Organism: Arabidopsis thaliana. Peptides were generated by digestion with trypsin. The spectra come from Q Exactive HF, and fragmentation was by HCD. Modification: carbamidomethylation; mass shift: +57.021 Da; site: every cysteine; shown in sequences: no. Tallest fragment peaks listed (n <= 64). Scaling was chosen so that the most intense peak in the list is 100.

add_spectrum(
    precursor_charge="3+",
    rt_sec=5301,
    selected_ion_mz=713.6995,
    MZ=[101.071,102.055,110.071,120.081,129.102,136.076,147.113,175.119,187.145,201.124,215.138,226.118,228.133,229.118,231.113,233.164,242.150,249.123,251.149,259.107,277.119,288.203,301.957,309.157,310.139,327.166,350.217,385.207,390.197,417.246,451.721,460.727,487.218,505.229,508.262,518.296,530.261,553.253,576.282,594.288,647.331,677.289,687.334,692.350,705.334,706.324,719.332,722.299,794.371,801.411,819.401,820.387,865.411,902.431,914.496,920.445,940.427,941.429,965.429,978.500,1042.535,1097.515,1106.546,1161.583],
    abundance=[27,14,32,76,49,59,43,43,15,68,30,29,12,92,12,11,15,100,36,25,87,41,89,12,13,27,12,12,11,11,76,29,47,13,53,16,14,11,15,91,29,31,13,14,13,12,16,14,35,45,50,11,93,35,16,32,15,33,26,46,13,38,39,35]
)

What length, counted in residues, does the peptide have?
Its length is 18 residues.

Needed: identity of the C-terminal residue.
The residue is arginine (R).

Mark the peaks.
Imm-Q at 101.071, Imm-E at 102.055, Imm-H at 110.071, y1 at 175.119, b2 at 251.149, y2 at 288.203, PQT-H2O internal at 309.157, PQT internal at 327.166, b3 at 350.217, y3 at 417.246, b8-H2O++ at 451.721, b8++ at 460.727, b9-H2O++ at 508.262, y4 at 518.296, b5-H2O at 576.282, b5 at 594.288, y5 at 647.331, y6 at 794.371, y7-CH4SO at 801.411, b7 at 819.401, y7 at 865.411, b8-H2O at 902.431, y8-CH4SO at 914.496, b8 at 920.445, y8 at 978.500, y9 at 1106.546, b10 at 1161.583

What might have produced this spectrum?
{"HLVEDPQTLQIAM(ox)ETEIR": "secure"}

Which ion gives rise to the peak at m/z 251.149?
At m/z 251.149 the ion is b2, which denotes the first 2 residues (HL), charge 1+.

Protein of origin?
E3 ubiquitin-protein ligase UPL1 (UPL1, Q8GY23), residues 1621 to 1638; it is shared, with other genes numbering 9.

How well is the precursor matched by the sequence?
A theoretical m/z of 713.6965 puts the error at +4.2 ppm.